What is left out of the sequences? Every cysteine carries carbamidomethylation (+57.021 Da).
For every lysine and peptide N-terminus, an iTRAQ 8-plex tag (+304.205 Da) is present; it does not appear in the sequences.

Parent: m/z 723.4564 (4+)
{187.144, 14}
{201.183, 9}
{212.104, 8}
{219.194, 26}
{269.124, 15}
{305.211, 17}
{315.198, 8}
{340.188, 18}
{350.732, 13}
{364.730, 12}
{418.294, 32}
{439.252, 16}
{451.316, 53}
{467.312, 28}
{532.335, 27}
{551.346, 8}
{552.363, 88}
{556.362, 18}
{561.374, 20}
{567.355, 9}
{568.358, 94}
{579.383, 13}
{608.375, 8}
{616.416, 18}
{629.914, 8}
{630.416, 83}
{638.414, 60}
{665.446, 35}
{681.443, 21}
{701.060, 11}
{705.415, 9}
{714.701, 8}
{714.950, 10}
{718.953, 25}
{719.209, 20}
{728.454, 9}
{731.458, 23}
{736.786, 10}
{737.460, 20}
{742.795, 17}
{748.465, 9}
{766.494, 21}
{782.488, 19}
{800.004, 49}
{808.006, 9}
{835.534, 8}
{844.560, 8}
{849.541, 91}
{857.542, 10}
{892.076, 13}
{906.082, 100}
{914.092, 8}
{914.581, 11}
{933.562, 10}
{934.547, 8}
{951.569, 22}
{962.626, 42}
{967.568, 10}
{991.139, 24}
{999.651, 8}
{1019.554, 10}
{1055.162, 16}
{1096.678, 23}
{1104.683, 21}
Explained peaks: none
Putative peptide: no peptide assigned
Measured neutral mass: 2889.796 Da

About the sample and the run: The sample was prepared from Phaeodactylum tricornutum. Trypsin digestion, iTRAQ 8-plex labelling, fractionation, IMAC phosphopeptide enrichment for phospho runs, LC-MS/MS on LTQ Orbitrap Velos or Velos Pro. Conditions of this sample: material: cells. Cleaved with trypsin. Which instrument? LTQ Orbitrap Velos.